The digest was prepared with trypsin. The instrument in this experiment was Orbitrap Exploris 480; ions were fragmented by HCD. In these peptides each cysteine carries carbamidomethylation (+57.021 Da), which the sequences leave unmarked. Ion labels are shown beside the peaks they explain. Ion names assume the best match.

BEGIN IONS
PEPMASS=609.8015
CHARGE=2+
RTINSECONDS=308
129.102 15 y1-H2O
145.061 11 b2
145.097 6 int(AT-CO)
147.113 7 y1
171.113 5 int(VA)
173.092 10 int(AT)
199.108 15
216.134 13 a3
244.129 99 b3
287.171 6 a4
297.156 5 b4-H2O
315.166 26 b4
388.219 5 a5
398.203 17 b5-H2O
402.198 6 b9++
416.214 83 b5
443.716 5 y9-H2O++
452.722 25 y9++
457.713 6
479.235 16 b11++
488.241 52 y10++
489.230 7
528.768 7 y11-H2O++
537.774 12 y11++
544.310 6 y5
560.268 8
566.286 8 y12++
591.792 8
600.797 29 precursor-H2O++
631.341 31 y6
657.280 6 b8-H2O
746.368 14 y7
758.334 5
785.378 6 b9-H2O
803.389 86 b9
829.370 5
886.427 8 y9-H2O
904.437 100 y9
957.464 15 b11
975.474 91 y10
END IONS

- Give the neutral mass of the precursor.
  The value is 1217.588 Da, the product of (m/z − 1.00728) and 2.

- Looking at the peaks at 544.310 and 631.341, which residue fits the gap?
  The gap amounts to 87.031; the matching residue is serine (S) at residue mass 87.032.

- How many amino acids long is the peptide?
  It has 13 residues.

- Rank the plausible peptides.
  SGVATGDSKPGDK
Confidence: very high, 99%

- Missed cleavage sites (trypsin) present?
  There are none.

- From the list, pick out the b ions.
  b2, b3, b4, b5, b9 and b11.

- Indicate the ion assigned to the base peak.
  m/z 904.437 is assigned as y9, that is, the last 9 residues (TGDSKPGDK), charge 1+.